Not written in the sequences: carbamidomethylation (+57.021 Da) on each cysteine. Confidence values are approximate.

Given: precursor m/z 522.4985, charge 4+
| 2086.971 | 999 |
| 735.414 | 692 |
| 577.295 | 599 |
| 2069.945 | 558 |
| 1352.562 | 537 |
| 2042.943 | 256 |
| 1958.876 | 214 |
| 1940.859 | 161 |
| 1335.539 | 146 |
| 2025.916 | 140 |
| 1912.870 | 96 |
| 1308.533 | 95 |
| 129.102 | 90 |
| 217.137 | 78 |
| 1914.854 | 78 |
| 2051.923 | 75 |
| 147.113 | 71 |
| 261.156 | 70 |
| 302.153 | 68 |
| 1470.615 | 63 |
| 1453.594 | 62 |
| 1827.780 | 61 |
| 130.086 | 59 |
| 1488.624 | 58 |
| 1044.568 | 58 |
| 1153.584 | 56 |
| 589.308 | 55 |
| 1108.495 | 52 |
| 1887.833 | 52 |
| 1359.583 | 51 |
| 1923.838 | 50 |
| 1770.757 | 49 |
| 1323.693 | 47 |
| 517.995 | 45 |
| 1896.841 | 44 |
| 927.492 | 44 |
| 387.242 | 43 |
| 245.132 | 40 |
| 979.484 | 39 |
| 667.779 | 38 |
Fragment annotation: {"y1": 147.113, "y6": 735.414, "y8": 979.484, "y12": 1488.624, "y16": 1887.833, "y17": 1958.876, "b10": 1108.495, "b12": 1352.562, "b15": 1770.757, "b16": 1827.780, "b17": 1940.859, "y1-H2O": 129.102, "y1-NH3": 130.086, "y12-H2O": 1470.615, "b12-NH3": 1335.539, "b12-H2O 2+": 667.779, "b17-NH3": 1923.838, "a17": 1912.870, "prec-H2O 4+": 517.995, "prec": 2086.971}
Possible sequences:
- KAGTQIENIDEDFRDGLK + a calcium ion in place of two protons (+37.947 Da) (site open) | weak, 40%
Precursor neutral mass: 2085.965 Da

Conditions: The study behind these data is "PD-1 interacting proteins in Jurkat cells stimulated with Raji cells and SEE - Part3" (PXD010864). The specimen is from Homo sapiens. The digesting enzyme was trypsin. The mass spectrometer used for acquisition was Orbitrap Fusion Lumos. Peaks come from MaxQuant's processed lists, in which most multiply charged fragments are given as 1+.